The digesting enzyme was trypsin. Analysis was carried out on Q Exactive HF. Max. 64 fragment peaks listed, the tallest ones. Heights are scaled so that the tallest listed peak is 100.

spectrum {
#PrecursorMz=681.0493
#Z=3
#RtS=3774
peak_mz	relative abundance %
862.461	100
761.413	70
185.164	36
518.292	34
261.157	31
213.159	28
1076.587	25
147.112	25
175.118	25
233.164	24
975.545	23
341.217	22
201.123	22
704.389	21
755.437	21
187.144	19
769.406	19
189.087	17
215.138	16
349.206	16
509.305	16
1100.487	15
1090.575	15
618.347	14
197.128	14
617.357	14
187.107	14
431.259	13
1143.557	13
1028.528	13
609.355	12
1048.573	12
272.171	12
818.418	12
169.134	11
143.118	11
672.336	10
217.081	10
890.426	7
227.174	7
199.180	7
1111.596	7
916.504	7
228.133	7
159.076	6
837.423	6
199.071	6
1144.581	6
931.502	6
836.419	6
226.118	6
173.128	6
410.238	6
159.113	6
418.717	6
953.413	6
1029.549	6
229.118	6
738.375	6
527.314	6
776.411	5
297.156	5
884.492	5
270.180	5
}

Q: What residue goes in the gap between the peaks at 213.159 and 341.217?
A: Observed difference: 128.058. Matching residue: glutamine (Q). Residue mass: 128.059.

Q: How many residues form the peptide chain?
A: Its length is 21 residues.

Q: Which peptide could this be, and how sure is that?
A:
* IVQSVANGPVTITGSVSGLNK (very strong, 99%)

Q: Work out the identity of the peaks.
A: 147.11 [y(1)], 159.08 [int TG], 159.11 [int SV-CO], 169.13 [int PV-CO], 173.13 [int VT-CO], 185.16 [a(2)], 187.11 [int SV], 187.14 [int TI-CO], 197.13 [int PV], 201.12 [int VT], 213.16 [b(2)], 215.14 [int TI], 228.13 [int VQ], 261.16 [y(2)], 341.22 [b(3)], 410.24 [b(4)-H2O], 431.26 [y(4)], 509.31 [b(5)-H2O], 518.29 [y(5)], 527.31 [b(5)], 617.36 [y(6)], 704.39 [y(7)], 761.41 [y(8)], 769.41 [b(8)], 862.46 [y(9)], 975.55 [y(10)], 1048.57 [b(11)-H2O], 1076.59 [y(11)]